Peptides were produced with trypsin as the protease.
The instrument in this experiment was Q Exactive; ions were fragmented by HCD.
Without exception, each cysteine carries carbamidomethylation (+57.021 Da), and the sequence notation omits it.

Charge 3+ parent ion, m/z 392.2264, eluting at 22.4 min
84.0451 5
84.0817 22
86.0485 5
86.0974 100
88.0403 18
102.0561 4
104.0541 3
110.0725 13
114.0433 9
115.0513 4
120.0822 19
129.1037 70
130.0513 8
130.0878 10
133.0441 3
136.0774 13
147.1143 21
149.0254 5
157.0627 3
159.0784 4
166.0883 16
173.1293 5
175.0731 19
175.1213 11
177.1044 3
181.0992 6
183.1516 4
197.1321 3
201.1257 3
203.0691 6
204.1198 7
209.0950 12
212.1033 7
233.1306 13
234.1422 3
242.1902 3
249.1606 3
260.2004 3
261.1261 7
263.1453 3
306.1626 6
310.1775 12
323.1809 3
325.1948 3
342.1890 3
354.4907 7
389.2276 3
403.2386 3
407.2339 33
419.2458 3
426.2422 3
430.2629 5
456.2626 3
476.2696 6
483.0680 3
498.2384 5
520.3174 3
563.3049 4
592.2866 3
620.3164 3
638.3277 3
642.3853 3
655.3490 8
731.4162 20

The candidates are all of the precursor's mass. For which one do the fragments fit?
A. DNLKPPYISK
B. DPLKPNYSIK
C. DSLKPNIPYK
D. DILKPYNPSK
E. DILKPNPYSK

(C)
Number of matched b and y ions: 2 for A, 2 for B, 9 for C, 2 for D and 2 for E.

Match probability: 0.99
Assignments:
147.11  y1
310.18  y2
407.23  y3
204.12  y3 2+
520.32  y4
731.42  y6
430.26  y7 2+
203.07  b2
655.35  b6
129.10  y1-H2O
130.09  y1-NH3
426.24  b4-H2O
638.33  b6-NH3
88.04  a1
175.07  a2
173.13  SL-CO internal
201.13  SL internal
212.10  PN internal
233.13  PY-CO internal
242.19  LK internal
261.13  PY internal
84.08  K-NH3 immonium
86.10  L/I immonium
136.08  Y immonium